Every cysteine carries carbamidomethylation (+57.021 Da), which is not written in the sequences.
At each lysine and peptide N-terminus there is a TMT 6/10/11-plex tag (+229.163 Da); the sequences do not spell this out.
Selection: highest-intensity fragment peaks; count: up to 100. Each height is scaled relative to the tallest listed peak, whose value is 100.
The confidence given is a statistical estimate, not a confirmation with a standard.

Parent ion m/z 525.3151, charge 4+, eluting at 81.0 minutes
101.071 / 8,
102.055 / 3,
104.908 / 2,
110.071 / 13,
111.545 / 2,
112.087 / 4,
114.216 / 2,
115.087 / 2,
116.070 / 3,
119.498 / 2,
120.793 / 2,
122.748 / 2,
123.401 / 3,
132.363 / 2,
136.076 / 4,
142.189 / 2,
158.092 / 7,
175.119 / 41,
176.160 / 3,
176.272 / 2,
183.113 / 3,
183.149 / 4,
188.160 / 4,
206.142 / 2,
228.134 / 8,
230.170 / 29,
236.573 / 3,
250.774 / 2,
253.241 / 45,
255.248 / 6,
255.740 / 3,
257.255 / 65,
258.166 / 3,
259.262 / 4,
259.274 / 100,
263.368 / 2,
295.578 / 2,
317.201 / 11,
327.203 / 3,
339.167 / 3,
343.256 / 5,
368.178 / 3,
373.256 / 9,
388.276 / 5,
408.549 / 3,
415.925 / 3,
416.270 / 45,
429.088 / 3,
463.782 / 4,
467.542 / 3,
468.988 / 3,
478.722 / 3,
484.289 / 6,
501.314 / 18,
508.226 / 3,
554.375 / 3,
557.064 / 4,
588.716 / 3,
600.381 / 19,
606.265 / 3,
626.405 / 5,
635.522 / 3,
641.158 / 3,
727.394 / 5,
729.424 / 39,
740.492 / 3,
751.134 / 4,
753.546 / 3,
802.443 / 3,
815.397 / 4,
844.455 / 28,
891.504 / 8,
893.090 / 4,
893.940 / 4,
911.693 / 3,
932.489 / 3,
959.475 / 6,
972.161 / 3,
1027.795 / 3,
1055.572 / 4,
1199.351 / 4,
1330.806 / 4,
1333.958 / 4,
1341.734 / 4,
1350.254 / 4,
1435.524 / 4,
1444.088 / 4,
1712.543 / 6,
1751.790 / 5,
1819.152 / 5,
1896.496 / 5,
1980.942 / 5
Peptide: SVPIRKDDEVQVVR (high)
Modified residues: only the fixed ones
Chemical formula: C86[13C]8H162N24[15N]2O27
Precursor error: +0.1 ppm
Intensity explained: 38%
Bonds covered: 10 of 13
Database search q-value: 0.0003
Protein: KOW domain-containing protein (MGAL_10B092394B, A0A8B6C7M5)
Taxon: Mytilus galloprovincialis
Assigned peaks: 175.119 y1; 373.256 y3; 501.314 y4; 600.381 y5; 729.424 y6; 844.455 y7; 959.475 y8; 317.201 b1; 416.270 b2; 626.405 b4; 158.092 y1-NH3; 484.289 y4-NH3; 388.276 a2; 327.203 VQV internal; 101.071 immonium Q; 102.055 immonium E; 112.087 immonium R-NH3; 230.170 cleaved tag

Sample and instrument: This sample is of Mytilus galloprovincialis origin. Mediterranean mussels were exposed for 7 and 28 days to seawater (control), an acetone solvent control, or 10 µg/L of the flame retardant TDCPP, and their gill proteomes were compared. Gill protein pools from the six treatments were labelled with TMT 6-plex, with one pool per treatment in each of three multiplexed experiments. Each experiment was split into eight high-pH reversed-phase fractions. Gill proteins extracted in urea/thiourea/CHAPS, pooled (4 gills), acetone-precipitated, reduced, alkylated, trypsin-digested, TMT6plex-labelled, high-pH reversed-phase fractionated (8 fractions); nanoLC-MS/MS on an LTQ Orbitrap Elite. Digestion protease: trypsin. The mass spectrometer was LTQ Orbitrap Elite.